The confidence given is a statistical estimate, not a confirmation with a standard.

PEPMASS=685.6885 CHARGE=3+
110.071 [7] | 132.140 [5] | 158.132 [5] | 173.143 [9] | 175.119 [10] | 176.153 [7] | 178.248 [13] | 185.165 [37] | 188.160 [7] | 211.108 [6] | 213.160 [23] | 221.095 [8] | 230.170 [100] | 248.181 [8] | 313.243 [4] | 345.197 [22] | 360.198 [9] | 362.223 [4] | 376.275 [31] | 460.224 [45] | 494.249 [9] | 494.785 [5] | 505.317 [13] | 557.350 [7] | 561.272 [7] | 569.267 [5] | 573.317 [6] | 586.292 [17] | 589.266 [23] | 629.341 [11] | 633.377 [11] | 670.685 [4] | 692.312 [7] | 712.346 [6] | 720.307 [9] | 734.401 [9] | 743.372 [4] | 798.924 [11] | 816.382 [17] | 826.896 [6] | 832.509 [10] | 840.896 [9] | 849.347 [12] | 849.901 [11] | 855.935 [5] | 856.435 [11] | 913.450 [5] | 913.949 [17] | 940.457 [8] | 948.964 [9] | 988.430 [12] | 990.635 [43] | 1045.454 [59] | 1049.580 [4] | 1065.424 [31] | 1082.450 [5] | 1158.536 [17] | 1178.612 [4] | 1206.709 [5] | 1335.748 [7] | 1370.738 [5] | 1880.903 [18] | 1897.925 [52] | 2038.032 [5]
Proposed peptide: (tmt)-DDEMETDK(tmt)QEK(tmt) [0.99]
Modifications: a TMT 6/10/11-plex tag on the N-terminus, a TMT 6/10/11-plex tag on K8 and a TMT 6/10/11-plex tag on K11 | Explained intensity: 41% | Bonds covered: 9 of 10 | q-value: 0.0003 | Protein: Proteasome activator complex subunit 2 (PSME2, Q9UL46) | Location: 75-85 | Organism: Homo sapiens | Measured neutral mass: 2054.044 Da
Matched peaks: {"230.170": "cleaved tag", "345.197": "b1", "376.275": "y1", "460.224": "b2", "505.317": "y2", "561.272": "a3", "589.266": "b3", "633.377": "y3", "692.312": "a4", "720.307": "b4", "849.347": "b5", "855.935": "y10^2", "990.635": "y4", "1065.424": "b7", "1206.709": "y6", "1335.748": "y7"}

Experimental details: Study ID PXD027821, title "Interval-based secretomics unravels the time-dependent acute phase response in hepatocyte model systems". The sample was prepared from Homo sapiens. Enzyme: trypsin. Tandem mass spectra were obtained on Q Exactive.